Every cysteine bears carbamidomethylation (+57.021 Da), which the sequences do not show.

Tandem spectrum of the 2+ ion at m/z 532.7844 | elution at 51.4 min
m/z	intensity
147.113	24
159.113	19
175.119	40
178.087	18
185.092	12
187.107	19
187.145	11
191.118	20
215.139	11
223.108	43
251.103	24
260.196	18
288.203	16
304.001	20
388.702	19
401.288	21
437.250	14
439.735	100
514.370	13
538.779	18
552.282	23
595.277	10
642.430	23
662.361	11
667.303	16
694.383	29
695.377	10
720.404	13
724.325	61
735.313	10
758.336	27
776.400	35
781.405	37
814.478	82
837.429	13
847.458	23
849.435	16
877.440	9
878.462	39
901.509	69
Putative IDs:
1) VSPSFSAELK (99%)
Mods: none; Formula: C48H77N11O16; Intensity explained: 28%; Backbone bonds with an ion: 5 of 9; Order not fixed by the main ion series: V1-S2, F5-E8
Marked peaks: 147.11 = y1, 159.11 = a2, 187.11 = b2, 260.20 = y2, 439.74 = y8(2+), 694.38 = y6, 781.41 = y7, 878.46 = y8

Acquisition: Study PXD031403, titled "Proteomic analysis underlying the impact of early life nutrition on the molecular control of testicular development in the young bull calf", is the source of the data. Organism(s): Bos taurus. Protease: trypsin. Recorded with HCD fragmentation (instrument: Q Exactive).